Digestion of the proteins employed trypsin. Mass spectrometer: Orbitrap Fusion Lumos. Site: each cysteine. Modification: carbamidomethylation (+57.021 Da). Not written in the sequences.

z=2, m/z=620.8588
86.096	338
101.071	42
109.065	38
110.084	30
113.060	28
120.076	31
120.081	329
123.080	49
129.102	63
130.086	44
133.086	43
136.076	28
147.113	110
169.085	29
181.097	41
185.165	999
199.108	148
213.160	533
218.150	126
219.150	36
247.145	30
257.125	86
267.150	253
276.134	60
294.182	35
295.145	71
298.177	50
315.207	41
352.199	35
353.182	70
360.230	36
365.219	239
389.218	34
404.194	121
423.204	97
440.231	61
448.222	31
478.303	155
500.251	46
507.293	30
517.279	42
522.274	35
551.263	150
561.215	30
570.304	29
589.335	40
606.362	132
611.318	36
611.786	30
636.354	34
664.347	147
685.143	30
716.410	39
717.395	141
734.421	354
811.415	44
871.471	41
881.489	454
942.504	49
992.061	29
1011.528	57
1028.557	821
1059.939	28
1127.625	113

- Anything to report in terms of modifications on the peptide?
  No modifications to list.

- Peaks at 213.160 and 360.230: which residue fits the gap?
  The two peaks differ by 147.070; this matches phenylalanine (F), residue mass 147.068.

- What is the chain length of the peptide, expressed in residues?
  Residues: 10.

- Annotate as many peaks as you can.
  y1 at 147.11; y2 at 218.15; y3 at 365.22; y4 at 478.30; y5 at 606.36; y6 at 734.42; y7 at 881.49; y8 at 1028.56; y9 at 1127.63; b2 at 213.16; b3 at 360.23; b4 at 507.29; y1-H2O at 129.10; y1-NH3 at 130.09; y5-NH3 at 589.34; y6-NH3 at 717.40; y8-NH3 at 1011.53; a2 at 185.17; internal VF-CO at 219.15; internal VF at 247.15; internal QQ at 257.13; internal FF-CO at 267.15; internal FQ at 276.13; internal FF at 295.15; internal QIF at 389.22; internal FQQ at 404.19; internal FFQ at 423.20; internal FQQI at 517.28; internal VFFQ at 522.27; internal FFQQ at 551.26; Imm-L/I at 86.10; Imm-Q at 101.07; Imm-F at 120.08

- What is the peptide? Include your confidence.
  1. IVFFQQIFAK (prob. 99%)

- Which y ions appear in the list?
  y1, y2, y3, y4, y5, y6, y7, y8 and y9.

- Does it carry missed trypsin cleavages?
  No site was missed.